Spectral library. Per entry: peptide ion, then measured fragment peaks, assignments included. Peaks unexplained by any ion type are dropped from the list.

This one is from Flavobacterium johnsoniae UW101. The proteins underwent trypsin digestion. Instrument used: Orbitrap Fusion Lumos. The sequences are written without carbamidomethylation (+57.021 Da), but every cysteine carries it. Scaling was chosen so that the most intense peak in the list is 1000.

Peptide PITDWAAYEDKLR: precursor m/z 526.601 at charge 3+
[136.075, 433] (imm(Y))
[159.091, 529] (imm(W))
[175.118, 204] (y1)
[183.148, 881] (a2)
[187.143, 39] (int(IT-CO))
[189.086, 33] (int(TD-CO))
[207.112, 68] (int(AY-CO))
[211.143, 172] (b2)
[215.138, 62] (int(IT))
[217.081, 73] (int(TD))
[230.128, 55] (int(WA-CO))
[235.107, 41] (int(AY))
[244.128, 44] (int(DK))
[258.122, 95] (int(WA))
[266.165, 35] (y4 2+)
[274.117, 104] (int(DW-CO))
[288.202, 95] (y2)
[294.180, 57] (b3-H2O)
[302.112, 89] (int(DW))
[312.154, 33] (int(ITD-H2O))
[312.190, 93] (b3)
[321.680, 77] (y5-H2O 2+)
[329.159, 42] (int(WAA))
[330.165, 58] (int(ITD))
[373.149, 59] (int(DWA))
[385.149, 42] (int(TDW-H2O))
[403.159, 184] (int(TDW))
[409.207, 50] (b4-H2O)
[412.217, 110] (y6 2+)
[416.295, 371] (y3)
[427.216, 210] (b4)
[447.735, 109] (y7 2+)
[474.195, 138] (int(TDWA))
[483.253, 66] (y8 2+)
[514.296, 46] (y4-NH3)
[531.322, 370] (y4)
[567.779, 47] (y9-NH3 2+)
[576.293, 115] (y9 2+)
[585.300, 74] (a5)
[613.294, 110] (b5)
[633.805, 49] (y10 2+)
[642.354, 68] (y5-H2O)
[656.333, 42] (a6)
[660.363, 526] (y5)
[666.319, 49] (b6-H2O)
[684.330, 292] (b6)
[755.366, 68] (b7)
[806.402, 52] (y6-NH3)
[823.424, 794] (y6)
[877.435, 48] (y7-NH3)
[894.460, 1000] (y7)
[948.474, 38] (y8-NH3)
[965.497, 701] (y8)
[1151.574, 153] (y9)
[1266.597, 95] (y10)
Probability: 99%

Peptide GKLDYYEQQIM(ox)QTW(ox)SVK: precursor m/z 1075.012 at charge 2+
[186.123, 1000] (b2)
[246.179, 305] (y2)
[281.196, 831] (b3-H2O)
[299.206, 403] (b3)
[333.211, 305] (y3)
[392.179, 255] (int(LDY))
[414.233, 890] (b4)
[421.170, 280] (int(YEQ))
[517.274, 999] (y4-H2O)
[535.286, 519] (y4)
[636.335, 629] (y5)
[764.391, 376] (y6)
[847.427, 850] (y7-CH4SO)
[911.420, 353] (y7)
[960.509, 425] (y8-CH4SO)
[997.463, 249] (b8)
[1125.522, 339] (b9)
[1238.600, 273] (b10)
[1345.669, 352] (y11-CH4SO)
[1508.734, 360] (y12-CH4SO)
Probability: 90%